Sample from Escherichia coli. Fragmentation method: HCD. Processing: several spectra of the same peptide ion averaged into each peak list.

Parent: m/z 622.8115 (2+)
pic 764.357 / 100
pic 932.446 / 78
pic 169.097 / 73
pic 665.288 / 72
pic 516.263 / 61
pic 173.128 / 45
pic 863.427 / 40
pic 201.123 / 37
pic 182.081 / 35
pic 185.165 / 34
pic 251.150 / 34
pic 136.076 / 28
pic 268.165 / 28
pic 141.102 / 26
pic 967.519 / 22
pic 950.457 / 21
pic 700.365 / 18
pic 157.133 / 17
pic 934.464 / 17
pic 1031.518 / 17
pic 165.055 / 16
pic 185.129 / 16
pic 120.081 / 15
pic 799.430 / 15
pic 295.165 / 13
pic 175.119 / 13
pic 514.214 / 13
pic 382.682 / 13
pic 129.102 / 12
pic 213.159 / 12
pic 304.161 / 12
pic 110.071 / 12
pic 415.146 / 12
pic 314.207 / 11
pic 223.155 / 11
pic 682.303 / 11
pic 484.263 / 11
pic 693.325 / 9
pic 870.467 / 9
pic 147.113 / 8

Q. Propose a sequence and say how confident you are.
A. HLPDSDVVSIY, probability 99%

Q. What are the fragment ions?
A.
110.071,imm H
136.076,imm Y
173.128,SI-CO internal
182.081,y1
201.123,SI internal
223.155,a2
251.150,b2
295.165,y2
382.682,b7++
415.146,PDSD internal
514.214,PDSDV internal
665.288,b6
764.357,b7
863.427,b8
932.446,b9-H2O
950.457,b9

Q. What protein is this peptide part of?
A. Aconitate hydratase A (acnA, P25516), residues 741 to 751.

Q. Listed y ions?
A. y1 and y2.

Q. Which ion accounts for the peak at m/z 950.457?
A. You are looking at b9 at m/z 950.457, which corresponds to the first 9 residues (HLPDSDVVS), charge 1+.